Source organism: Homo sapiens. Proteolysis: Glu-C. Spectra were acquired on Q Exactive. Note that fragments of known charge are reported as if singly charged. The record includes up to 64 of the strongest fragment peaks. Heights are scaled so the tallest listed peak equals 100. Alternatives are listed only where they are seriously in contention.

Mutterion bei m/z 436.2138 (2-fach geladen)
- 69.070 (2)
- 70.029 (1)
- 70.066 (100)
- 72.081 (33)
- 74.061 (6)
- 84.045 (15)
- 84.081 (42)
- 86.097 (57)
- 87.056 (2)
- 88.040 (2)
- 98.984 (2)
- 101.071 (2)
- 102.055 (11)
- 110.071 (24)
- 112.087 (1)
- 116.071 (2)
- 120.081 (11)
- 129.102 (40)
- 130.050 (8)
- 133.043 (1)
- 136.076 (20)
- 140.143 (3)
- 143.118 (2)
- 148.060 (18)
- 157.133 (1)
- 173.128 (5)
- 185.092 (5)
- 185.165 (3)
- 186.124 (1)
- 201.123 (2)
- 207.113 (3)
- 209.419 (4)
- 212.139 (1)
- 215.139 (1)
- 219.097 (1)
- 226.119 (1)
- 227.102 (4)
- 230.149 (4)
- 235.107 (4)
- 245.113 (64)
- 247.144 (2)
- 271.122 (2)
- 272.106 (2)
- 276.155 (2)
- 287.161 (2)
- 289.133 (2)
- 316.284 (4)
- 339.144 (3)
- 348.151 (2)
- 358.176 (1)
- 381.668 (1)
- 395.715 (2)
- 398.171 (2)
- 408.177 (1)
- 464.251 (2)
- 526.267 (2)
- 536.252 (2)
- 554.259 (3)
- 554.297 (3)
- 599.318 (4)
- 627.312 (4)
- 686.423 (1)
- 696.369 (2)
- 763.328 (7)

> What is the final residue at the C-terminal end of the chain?
The residue is glutamate (E).

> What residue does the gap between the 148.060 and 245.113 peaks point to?
Gap: 97.053 | Match: proline (P) | Residue mass: 97.053

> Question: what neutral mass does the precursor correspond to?
870.413 Da; that is (m/z − 1.00728) times 2.

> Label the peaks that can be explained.
  70.066 imm P
  74.061 a1
  84.045 imm E-18
  84.081 imm K-17
  102.055 imm E
  120.081 imm F
  130.050 y1-18
  136.076 imm Y
  148.060 y1
  207.113 internal SF-28
  212.139 b2-18
  227.102 y2-18
  230.149 b2
  235.107 internal SF
  245.113 y2
  398.171 internal SFY
  408.177 y3
  464.251 b4
  526.267 internal KSFY
  599.318 a5
  627.312 b5

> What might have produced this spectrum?
#1 TKSFYPE, probability 0.95

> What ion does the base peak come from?
Peak at m/z 70.066, assigned imm P: the immonium ion of proline.

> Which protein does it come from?
Heat shock cognate 71 kDa protein (HSPA8, P11142), residues 111 to 117.

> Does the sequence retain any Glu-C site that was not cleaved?
None.

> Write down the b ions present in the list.
b2, b4 and b5.